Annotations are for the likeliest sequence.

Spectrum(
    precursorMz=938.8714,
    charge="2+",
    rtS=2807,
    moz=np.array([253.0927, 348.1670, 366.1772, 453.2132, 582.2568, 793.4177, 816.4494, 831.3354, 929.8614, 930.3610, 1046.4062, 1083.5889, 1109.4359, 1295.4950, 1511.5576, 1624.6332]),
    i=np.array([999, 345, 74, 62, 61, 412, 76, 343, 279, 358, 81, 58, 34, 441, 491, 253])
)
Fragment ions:
  253.0927 b2
  1511.5576 y12
  1295.4950 y10
  930.3610 parent-NH3++
  348.1670 b3-H2O
  831.3354 y6
  929.8614 parent-H2O++
  1624.6332 y13
  1046.4062 b9
  366.1772 b3
  453.2132 b4
  582.2568 b5
  1109.4359 y8
Top candidate: HDLSEGEYDQC[+57.0215]HAC[+57.0215]R [90%]
Formula: C74H109N25O29S2
Error: +1.0 ppm
Share of listed intensity explained: 87%
Cleavages seen: 6 of 14
Protein's organism: Pseudomonas putida

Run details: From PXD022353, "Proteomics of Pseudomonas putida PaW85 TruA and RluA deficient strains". Sample organism: Pseudomonas putida KT2440. The sample: strain: PaW85 (KT2440 isogenic); material: whole cells; genotype: wild type; medium: M9 glucose + casamino acids; time: mid-log phase. The peptides result from digestion with trypsin. The mass spectrometer was LTQ Orbitrap XL.